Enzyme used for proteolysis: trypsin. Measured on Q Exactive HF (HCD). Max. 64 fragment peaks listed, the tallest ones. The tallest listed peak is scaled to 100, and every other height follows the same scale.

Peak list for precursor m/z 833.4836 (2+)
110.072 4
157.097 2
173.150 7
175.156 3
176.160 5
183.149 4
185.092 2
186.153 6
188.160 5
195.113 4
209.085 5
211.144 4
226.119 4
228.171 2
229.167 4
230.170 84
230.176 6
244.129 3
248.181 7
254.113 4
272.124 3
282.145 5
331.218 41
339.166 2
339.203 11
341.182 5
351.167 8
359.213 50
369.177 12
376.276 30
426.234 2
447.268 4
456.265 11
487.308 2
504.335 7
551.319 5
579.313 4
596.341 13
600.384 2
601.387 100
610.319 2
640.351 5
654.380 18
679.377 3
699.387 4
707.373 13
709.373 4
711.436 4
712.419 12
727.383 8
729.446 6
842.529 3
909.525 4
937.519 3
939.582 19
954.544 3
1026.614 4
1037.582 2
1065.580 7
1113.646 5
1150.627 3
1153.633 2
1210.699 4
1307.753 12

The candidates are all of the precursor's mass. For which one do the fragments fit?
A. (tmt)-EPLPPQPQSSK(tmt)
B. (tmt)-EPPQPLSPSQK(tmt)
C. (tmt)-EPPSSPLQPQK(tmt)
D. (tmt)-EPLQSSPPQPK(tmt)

Answer: C, (tmt)-EPPSSPLQPQK(tmt). Compare the matched b and y ions: 6 for A, 8 for B, 17 for C and 8 for D.

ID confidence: confident, 99%
Labelled peaks:
mz,ion
601.387,y3
230.170,whole tag
359.213,b1
331.218,a1
376.276,y1
939.582,y6
654.380,y10++
1307.753,y10
712.419,y4-NH3
369.177,PPSS internal
339.203,PLQ internal
456.265,b2
727.383,b5
1065.580,b8
504.335,y2
729.446,y4
282.145,PPS internal
640.351,b4
1113.646,y8
909.525,a7
709.373,b5-H2O
711.436,y4-H2O
183.149,PL-CO internal
699.387,a5
1210.699,y9
579.313,PPSSPL internal
226.119,QP internal
254.113,PSS-H2O internal
1026.614,y7
211.144,PL internal
195.113,PP internal
272.124,PSS internal
937.519,b7
842.529,y5
426.234,SPLQ internal
487.308,y2-NH3
185.092,PS internal
157.097,PS-CO internal
1037.582,a8
610.319,PSSPLQ internal